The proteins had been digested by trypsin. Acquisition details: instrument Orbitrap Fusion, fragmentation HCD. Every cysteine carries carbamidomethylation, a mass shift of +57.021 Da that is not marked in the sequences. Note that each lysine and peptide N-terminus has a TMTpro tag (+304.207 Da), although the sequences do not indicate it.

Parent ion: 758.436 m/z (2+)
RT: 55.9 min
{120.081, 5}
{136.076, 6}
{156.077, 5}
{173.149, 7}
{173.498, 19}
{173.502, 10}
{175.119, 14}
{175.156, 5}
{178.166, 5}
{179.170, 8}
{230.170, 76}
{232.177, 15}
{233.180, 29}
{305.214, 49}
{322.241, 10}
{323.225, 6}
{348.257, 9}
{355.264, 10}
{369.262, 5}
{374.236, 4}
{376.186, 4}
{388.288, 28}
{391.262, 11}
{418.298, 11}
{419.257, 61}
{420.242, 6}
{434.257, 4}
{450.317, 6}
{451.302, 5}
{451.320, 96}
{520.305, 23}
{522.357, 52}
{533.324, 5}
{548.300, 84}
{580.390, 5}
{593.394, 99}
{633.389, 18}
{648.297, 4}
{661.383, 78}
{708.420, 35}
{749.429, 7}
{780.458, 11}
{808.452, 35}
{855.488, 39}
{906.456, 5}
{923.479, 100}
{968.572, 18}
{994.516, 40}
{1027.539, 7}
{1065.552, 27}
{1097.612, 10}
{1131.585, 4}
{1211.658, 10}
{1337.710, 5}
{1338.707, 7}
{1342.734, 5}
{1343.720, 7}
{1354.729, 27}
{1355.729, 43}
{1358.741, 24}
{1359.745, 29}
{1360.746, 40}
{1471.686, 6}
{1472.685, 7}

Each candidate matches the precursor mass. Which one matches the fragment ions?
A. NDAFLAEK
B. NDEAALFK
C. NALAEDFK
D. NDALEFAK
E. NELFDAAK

Choice E (NELFDAAK). The b and y ions that match come to 4 for A, 4 for B, 4 for C, 6 for D and 14 for E.

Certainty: high, 99%
Peak identities: 120.08 (imm(F)) | 305.21 (whole tag) | 376.19 (LFD internal) | 391.26 (a1) | 419.26 (b1) | 451.32 (y1) | 520.31 (a2) | 522.36 (y2) | 548.30 (b2) | 593.39 (y3) | 633.39 (a3) | 661.38 (b3) | 708.42 (y4) | 749.43 (p-H2O++) | 780.46 (a4) | 808.45 (b4) | 855.49 (y5) | 906.46 (b5-NH3) | 923.48 (b5) | 968.57 (y6) | 994.52 (b6) | 1065.55 (b7) | 1097.61 (y7)